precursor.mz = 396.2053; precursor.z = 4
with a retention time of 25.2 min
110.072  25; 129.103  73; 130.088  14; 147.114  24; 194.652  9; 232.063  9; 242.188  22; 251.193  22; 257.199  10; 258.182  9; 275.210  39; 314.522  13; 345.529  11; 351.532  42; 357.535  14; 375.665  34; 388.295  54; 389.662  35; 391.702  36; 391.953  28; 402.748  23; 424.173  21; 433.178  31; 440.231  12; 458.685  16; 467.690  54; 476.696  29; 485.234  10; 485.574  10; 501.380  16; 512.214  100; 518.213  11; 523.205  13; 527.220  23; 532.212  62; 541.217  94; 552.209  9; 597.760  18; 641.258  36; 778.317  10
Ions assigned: {"immonium H": 110.072, "y1-H2O": 129.103, "y1-NH3": 130.088, "y1": 147.114, "y3++": 194.652, "int. LK": 242.188, "y4++": 251.193, "y2-H2O": 257.199, "y2-NH3": 258.182, "y2": 275.210, "y8+++": 314.522, "y9+++": 357.535, "y3": 388.295, "b6++": 389.662, "parent-H2O++++": 391.702, "parent-NH3++++": 391.953, "y7++": 402.748, "b7-H2O++": 424.173, "b7++": 433.178, "b8-H2O++": 467.690, "b8++": 476.696, "y4": 501.380, "b4": 512.214, "b9-H2O++": 532.212, "b9++": 541.217, "b10++": 597.760, "b5": 641.258, "b6": 778.317}
Plausible peptides:
  (pyro)-QREDEHSSELLKK (99%)
Modifications: cyclisation to pyroglutamate on the N-terminus | Monoisotopic mass: 1580.7794 Da | Mass error: +8.0 ppm | Cleavages seen: 9 of 12 | Source protein: Cas scaffolding protein family member 4 (CASS4, Q9NQ75) | Taxon: Homo sapiens | Observed mass: 1580.792 Da | Order taken from the database: Q1-D4

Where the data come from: The sample derives from Homo sapiens. Enzyme used for proteolysis: trypsin. MS/MS fragmentation: HCD.